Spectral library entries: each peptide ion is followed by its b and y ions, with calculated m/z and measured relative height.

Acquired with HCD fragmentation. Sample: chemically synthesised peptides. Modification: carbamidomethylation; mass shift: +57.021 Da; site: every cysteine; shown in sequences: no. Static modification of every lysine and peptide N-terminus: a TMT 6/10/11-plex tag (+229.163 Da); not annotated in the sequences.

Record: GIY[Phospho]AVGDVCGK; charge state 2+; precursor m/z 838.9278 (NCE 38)
* mz 287.192 abund 909 <b1>
* mz 376.276 abund 420 <y1>
* mz 400.276 abund 719 <b2>
* mz 433.297 abund 589 <y2>
* mz 593.328 abund 739 <y3>
* mz 643.305 abund 430 <b3>
* mz 692.396 abund 999 <y4>
* mz 714.343 abund 599 <b4>
* mz 807.423 abund 200 <y5>
* mz 813.411 abund 410 <b5>
* mz 864.445 abund 859 <y6>
* mz 870.432 abund 120 <b6>
* mz 963.513 abund 280 <y7>
* mz 985.459 abund 659 <b7>
* mz 1034.550 abund 250 <y8>
* mz 1084.528 abund 150 <b8>
* mz 1244.558 abund 70 <b9>
* mz 1277.580 abund 100 <y9>
* mz 1301.580 abund 30 <b10>
* mz 1390.664 abund 60 <y10>

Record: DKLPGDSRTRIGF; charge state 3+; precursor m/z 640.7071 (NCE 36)
* mz 166.086 abund 41 <y1>
* mz 223.108 abund 21 <y2>
* mz 351.731 abund 41 <b2^2>
* mz 408.273 abund 72 <b3^2>
* mz 418.741 abund 999 <y7^2>
* mz 476.254 abund 21 <y8^2>
* mz 492.293 abund 10 <y4>
* mz 542.824 abund 134 <b6^2>
* mz 553.291 abund 31 <y10^2>
* mz 586.340 abund 134 <b7^2>
* mz 593.341 abund 31 <y5>
* mz 702.455 abund 31 <b2>
* mz 714.914 abund 10 <b9^2>
* mz 788.462 abund 31 <y12^2>
* mz 815.539 abund 31 <b3>
* mz 836.474 abund 41 <y7>
* mz 1084.640 abund 165 <b6>
* mz 1105.575 abund 10 <y10>

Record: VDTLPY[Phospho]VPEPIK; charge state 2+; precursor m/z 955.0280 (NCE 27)
* mz 329.239 abund 110 <b1>
* mz 376.276 abund 270 <y1>
* mz 444.266 abund 310 <b2>
* mz 545.313 abund 200 <b3>
* mz 586.413 abund 689 <y3>
* mz 626.333 abund 10 <y8^2>
* mz 658.397 abund 999 <b4>
* mz 812.508 abund 300 <y5>
* mz 911.576 abund 30 <y6>
* mz 998.480 abund 30 <b6>
* mz 1097.548 abund 160 <b7>
* mz 1251.659 abund 519 <y8>
* mz 1323.644 abund 200 <b9>
* mz 1364.743 abund 40 <y9>
* mz 1465.791 abund 90 <y10>
* mz 1533.780 abund 50 <b11>
* mz 1580.817 abund 30 <y11>

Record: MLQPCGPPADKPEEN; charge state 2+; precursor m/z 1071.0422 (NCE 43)
* mz 133.061 abund 20 <y1>
* mz 262.103 abund 10 <y2>
* mz 361.211 abund 999 <b1>
* mz 474.295 abund 659 <b2>
* mz 488.199 abund 40 <y4>
* mz 602.353 abund 490 <b3>
* mz 699.406 abund 20 <b4>
* mz 827.446 abund 30 <b11^2>
* mz 845.457 abund 130 <y5>
* mz 859.437 abund 50 <b5>
* mz 916.458 abund 60 <b6>
* mz 960.484 abund 20 <y6>
* mz 1031.521 abund 10 <y7>
* mz 1128.573 abund 20 <y8>
* mz 1225.626 abund 20 <y9>
* mz 1282.648 abund 20 <y10>
* mz 1296.628 abund 20 <b10>

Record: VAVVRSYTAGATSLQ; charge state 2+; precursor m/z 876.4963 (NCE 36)
* mz 147.076 abund 999 <y1>
* mz 260.160 abund 410 <y2>
* mz 329.239 abund 490 <b1>
* mz 347.193 abund 50 <y3>
* mz 400.276 abund 290 <b2>
* mz 448.240 abund 40 <y4>
* mz 499.344 abund 230 <b3>
* mz 502.808 abund 30 <b7^2>
* mz 553.332 abund 80 <b8^2>
* mz 588.851 abund 90 <b9^2>
* mz 598.413 abund 160 <b4>
* mz 617.361 abund 220 <b10^2>
* mz 647.336 abund 10 <y7>
* mz 652.880 abund 380 <b11^2>
* mz 703.404 abund 679 <b12^2>
* mz 746.920 abund 959 <b13^2>
* mz 748.384 abund 10 <y8>
* mz 754.514 abund 50 <b5>
* mz 803.462 abund 250 <b14^2>
* mz 841.546 abund 20 <b6>
* mz 1004.609 abund 30 <b7>
* mz 1105.657 abund 50 <b8>
* mz 1154.580 abund 40 <y11>
* mz 1176.694 abund 60 <b9>
* mz 1233.715 abund 70 <b10>
* mz 1253.648 abund 60 <y12>
* mz 1304.752 abund 100 <b11>
* mz 1352.717 abund 70 <y13>
* mz 1405.800 abund 80 <b12>
* mz 1423.754 abund 220 <y14>
* mz 1492.832 abund 100 <b13>
* mz 1605.916 abund 20 <b14>